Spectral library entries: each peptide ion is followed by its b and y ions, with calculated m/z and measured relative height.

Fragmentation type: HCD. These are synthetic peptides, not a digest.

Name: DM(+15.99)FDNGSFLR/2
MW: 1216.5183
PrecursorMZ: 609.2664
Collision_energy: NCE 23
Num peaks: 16
175.119 10 y1
263.070 58 b2
288.203 6 y2
410.138 10 b3
435.271 9 y3
478.235 3 y8²⁺
522.303 6 y4
525.165 8 b4
551.753 6 y9²⁺
579.325 20 y5
639.208 4 b5
693.368 20 y6
696.229 2 b6
808.395 39 y7
955.463 100 y8
1043.414 2 b9

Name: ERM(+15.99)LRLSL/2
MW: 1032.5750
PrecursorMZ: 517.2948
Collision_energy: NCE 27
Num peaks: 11
132.102 9 y1
219.134 13 y2
286.151 6 b2
332.218 3 y3
351.689 8 b5²⁺
408.231 4 b6²⁺
433.186 3 b3
451.747 17 b7²⁺
452.773 100 y7²⁺
601.403 6 y5
748.439 8 y6

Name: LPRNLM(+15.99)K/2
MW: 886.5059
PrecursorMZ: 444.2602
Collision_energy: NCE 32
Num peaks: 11
147.113 77 y1
241.148 4 b4²⁺
294.148 15 y2
297.690 15 b5²⁺
367.245 8 b3
371.207 12 b6²⁺
387.718 100 y6²⁺
481.288 38 b4
594.372 81 b5
741.408 42 b6
774.429 58 y6

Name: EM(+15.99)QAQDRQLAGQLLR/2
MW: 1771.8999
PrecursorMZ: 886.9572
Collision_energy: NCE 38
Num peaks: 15
175.119 63 y1
277.085 4 b2
288.203 9 y2
401.287 7 y3
527.828 100 y9²⁺
529.346 3 y4
585.341 6 y10²⁺
586.367 21 y5
649.370 3 y11²⁺
657.404 27 y6
684.889 8 y12²⁺
748.918 12 y13²⁺
770.488 24 y7
822.436 4 y14²⁺
898.547 28 y8

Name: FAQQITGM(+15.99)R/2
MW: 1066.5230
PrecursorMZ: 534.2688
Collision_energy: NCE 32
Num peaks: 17
175.119 15 y1
219.113 41 b2
240.615 2 y4²⁺
297.157 4 y5²⁺
322.154 3 y2
347.171 28 b3
361.187 1 y6²⁺
379.176 39 y3
425.216 10 y7²⁺
460.735 3 y8²⁺
475.230 18 b4
480.223 100 y4
588.314 4 b5
593.308 65 y5
721.366 68 y6
849.425 29 y7
920.462 15 y8

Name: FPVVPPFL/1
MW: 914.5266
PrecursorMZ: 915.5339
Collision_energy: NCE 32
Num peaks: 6
245.128 33 b2
279.170 10 y2
344.197 18 b3
376.223 30 y3
443.265 6 b4
473.276 100 y4

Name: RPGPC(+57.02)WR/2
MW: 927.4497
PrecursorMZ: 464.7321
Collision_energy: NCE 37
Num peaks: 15
175.119 43 y1
204.621 1 b4²⁺
254.161 24 b2
309.644 7 y4²⁺
311.183 11 b3
361.198 8 y2
377.676 2 b6²⁺
386.682 31 y6²⁺
408.235 7 b4
521.229 5 y3
568.266 30 b5
618.282 19 y4
675.303 46 y5
754.345 10 b6
772.356 100 y6

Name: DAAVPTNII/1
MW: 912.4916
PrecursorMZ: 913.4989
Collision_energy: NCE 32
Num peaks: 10
187.071 37 b2
245.186 5 y2
258.108 100 b3
357.177 15 b4
359.229 8 y3
460.277 5 y4
557.329 87 y5
656.398 4 y6
669.320 1 b7
782.404 5 b8

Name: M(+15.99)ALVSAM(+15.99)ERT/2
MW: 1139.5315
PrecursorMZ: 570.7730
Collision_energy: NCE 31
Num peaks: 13
120.066 2 y1
219.080 65 b2
276.167 6 y2
332.164 90 b3
405.209 5 y3
431.232 6 b4
497.255 2 y9²⁺
552.245 6 y4
623.282 17 y5
710.314 100 y6
809.382 96 y7
922.466 39 y8
993.503 10 y9

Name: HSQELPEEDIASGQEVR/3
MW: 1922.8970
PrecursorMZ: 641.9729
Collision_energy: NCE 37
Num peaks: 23
175.119 26 y1
225.098 12 b2
274.187 23 y2
298.145 3 b5²⁺
338.175 2 y6²⁺
353.157 7 b3
403.230 6 y3
482.199 47 b4
531.289 6 y4
588.310 38 y5
595.283 96 b5
675.342 78 y6
692.336 2 b6
746.379 100 y7
786.381 2 y14²⁺
821.379 15 b7
859.463 14 y8
950.421 4 b8
974.490 11 y9
1065.448 41 b9
1103.533 4 y10
1178.532 2 b10
1232.575 2 y11

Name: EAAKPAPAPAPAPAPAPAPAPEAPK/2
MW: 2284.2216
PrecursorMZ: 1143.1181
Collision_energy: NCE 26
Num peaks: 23
244.166 36 y2
315.203 17 y3
541.298 56 y5
568.309 32 b6
709.388 51 y7
736.399 18 b8
859.467 17 y19²⁺
877.478 34 y9
904.489 18 b10
943.512 100 y21²⁺
1007.560 15 y22²⁺
1021.539 13 b23²⁺
1045.568 24 y11
1072.579 19 b12
1213.658 21 y13
1240.668 14 b14
1381.747 32 y15
1408.758 25 b16
1549.837 39 y17
1576.848 27 b18
1717.927 39 y19
1744.938 18 b20
1886.017 23 y21

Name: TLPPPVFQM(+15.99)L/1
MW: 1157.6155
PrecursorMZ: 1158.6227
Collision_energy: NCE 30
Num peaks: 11
215.139 3 b2
279.137 3 y2
312.192 2 b3
407.196 2 y3
409.245 1 b4
554.264 2 y4
750.385 10 y6
752.434 1 b7
847.438 26 y7
880.493 81 b8
944.491 100 y8

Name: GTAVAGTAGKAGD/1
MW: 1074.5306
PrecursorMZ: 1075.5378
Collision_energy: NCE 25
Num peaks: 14
390.198 11 y4
400.219 7 b5
447.220 40 y5
518.257 25 y6
619.305 9 y7
629.325 18 b8
676.326 51 y8
686.347 15 b9
747.363 42 y9
814.442 42 b10
846.432 15 y10
885.479 100 b11
917.469 15 y11
942.500 34 b12

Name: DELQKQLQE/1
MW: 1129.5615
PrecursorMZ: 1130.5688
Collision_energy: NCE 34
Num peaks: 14
245.077 100 b2
276.119 7 y2
358.161 69 b3
389.203 3 y3
486.219 36 b4
517.262 5 y4
614.314 15 b5
645.357 46 y5
742.373 82 b6
773.415 6 y6
855.457 35 b7
886.499 5 y7
983.516 10 b8
1015.542 2 y8